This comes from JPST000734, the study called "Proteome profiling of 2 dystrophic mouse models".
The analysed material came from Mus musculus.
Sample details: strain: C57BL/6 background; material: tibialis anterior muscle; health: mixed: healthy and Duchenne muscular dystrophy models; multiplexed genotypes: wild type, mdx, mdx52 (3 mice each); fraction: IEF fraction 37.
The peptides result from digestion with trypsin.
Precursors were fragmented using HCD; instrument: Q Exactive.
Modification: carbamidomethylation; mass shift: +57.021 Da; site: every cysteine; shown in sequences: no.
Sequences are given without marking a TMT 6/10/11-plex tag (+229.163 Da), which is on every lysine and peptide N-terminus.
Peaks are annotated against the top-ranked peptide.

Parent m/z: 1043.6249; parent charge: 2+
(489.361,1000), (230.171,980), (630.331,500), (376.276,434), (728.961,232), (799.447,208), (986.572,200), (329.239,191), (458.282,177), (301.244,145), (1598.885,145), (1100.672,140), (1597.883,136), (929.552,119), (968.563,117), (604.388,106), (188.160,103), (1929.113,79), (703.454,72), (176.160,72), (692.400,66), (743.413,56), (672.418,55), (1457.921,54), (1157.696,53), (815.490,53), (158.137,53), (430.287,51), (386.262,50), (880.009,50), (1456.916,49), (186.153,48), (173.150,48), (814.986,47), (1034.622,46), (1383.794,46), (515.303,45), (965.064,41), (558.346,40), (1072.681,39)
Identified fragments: 376.276 [y1 +K], 489.361 [y2 +I], 604.388 [y3 +D], 703.454 [y4 +V], 929.552 [y6 +PE], 986.572 [y7 +G], 672.418 [y8(2+) +K], 1456.916 [y9 +I], 728.961 [y9(2+)], 814.986 [y11(2+) +GD], 329.239 [b1 +V], 458.282 [b2 +E], 515.303 [b3 +G], 630.331 [b4 +D], 743.413 [b5 +I], 1100.672 [b6 +K], 1157.696 [b7 +G], 1383.794 [b9 +PE], 692.400 [b9(2+)], 1597.883 [b11 +VD], 799.447 [b11(2+)], 968.563 [y7-H2O], 301.244 [a1], 430.287 [a2], 1072.681 [a6], 1034.622 [p-H2O(2+)], 230.171 [intact tag], 815.490 [y11(2+) M+1], 1457.921 [y9 M+1], 1598.885 [b11 M+1]
Likeliest peptide: VEGDIKGPEVDIK
Match probability: 50%
Alternatives: VEGDLKGPEVDIK (50%)
These differ only by I and L, which have the same mass.
Observed mass: 2085.235 Da